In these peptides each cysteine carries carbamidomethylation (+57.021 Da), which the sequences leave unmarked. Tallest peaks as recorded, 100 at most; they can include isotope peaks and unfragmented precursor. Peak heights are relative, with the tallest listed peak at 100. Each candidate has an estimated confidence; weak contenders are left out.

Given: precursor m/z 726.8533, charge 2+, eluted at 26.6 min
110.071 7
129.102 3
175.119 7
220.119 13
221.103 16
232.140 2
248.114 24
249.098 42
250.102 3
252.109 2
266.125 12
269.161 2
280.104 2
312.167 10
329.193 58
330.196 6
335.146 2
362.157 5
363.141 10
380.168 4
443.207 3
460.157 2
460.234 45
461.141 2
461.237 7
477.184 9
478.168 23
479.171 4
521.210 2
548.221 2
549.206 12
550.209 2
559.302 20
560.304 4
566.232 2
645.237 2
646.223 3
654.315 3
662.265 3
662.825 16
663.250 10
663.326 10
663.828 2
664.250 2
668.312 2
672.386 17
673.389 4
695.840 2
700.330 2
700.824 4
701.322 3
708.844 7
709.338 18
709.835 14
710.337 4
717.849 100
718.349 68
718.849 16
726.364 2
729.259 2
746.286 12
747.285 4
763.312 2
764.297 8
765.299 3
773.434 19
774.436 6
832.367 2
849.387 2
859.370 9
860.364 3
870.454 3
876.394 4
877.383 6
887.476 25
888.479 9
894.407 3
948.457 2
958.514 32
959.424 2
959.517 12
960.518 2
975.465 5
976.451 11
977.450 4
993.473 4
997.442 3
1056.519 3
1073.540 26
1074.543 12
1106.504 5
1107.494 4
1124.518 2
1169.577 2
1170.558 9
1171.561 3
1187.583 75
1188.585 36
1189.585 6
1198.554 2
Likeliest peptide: no peptide assigned
Measured neutral mass: 1451.692 Da

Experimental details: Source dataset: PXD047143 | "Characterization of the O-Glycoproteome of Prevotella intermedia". Material from Prevotella intermedia ATCC 25611 = DSM 20706 was analysed. Sample conditions: strain: ATCC 25611. Digestion was done with trypsin. The instrument was Orbitrap Fusion Lumos.